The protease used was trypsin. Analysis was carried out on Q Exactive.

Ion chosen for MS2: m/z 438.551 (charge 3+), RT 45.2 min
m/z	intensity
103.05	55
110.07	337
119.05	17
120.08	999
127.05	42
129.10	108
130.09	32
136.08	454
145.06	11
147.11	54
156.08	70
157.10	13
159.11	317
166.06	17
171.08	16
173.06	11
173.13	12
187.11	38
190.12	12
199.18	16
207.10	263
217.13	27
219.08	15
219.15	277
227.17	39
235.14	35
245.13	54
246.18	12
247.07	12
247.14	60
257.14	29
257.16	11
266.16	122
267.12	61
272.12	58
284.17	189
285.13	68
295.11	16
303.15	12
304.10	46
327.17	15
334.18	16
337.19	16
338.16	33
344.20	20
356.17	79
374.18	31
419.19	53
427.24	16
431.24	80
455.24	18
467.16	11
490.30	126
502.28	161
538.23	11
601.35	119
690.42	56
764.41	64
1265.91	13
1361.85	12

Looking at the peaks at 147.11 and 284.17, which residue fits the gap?
Here the gap is 137.06, a match for histidine (H) with its residue mass of 137.06.

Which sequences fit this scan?
1. FVGDMYVAFHK, probability 0.99

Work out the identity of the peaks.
{"imm. H": 110.07, "imm. F": 120.08, "y(1)-H2O": 129.10, "y(1)-NH3": 130.09, "imm. Y": 136.08, "internal-GD-CO": 145.06, "y(1)": 147.11, "internal-VG": 157.10, "internal-GD": 173.06, "internal-DM-CO": 219.08, "a(2)": 219.15, "internal-DM": 247.07, "b(2)": 247.14, "internal-FH-CO": 257.14, "y(2)-H2O": 266.16, "internal-MY-CO": 267.12, "internal-VGD": 272.12, "y(2)": 284.17, "internal-FH": 285.13, "internal-MY": 295.11, "internal-GDM": 304.10, "internal-YVA": 334.18, "internal-AFH": 356.17, "b(4)": 419.19, "y(3)": 431.24, "internal-VAFH": 455.24, "y(4)": 502.28, "y(5)": 601.35, "y(6)": 764.41}

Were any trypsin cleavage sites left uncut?
Zero missed sites.

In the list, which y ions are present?
y1, y2, y3, y4, y5 and y6.